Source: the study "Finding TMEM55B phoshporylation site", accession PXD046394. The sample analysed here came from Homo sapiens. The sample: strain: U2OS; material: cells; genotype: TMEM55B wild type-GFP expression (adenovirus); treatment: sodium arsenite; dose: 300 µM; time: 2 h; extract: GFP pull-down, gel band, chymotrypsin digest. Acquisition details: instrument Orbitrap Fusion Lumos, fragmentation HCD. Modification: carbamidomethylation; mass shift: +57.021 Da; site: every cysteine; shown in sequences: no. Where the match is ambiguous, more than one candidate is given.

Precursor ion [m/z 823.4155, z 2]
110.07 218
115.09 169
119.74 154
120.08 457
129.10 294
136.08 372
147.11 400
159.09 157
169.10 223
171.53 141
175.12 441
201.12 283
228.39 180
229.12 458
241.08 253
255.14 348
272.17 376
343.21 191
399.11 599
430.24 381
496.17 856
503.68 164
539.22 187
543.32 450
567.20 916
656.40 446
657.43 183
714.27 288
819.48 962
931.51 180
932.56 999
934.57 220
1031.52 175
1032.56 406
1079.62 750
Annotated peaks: 175.12 -> y1; 272.17 -> y2; 343.21 -> y3; 430.24 -> y4; 543.32 -> y5; 656.40 -> y6; 819.48 -> y7; 932.56 -> y8; 1079.62 -> y9; 399.11 -> b4; 496.17 -> b5; 567.20 -> b6; 714.27 -> b7; 255.14 -> y2-NH3; 169.10 -> int PA; 201.12 -> int LS; 120.08 -> immonium F; 136.08 -> immonium Y
Candidate sequences: {"(pyro)-QDGDPAFLYLLSAPR": "near certain, 99%"}
Mods: cyclisation to pyroglutamate on the N-terminus; Molecular formula: C76H112N18O23; Calculated monoisotopic mass: 1644.8148 Da; Error: +1.0 ppm; Intensity explained: 70%; Backbone bonds with an ion: 11 of 14; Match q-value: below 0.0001; Protein's organism: Homo sapiens; Order not shown by the fragments: Q1-D4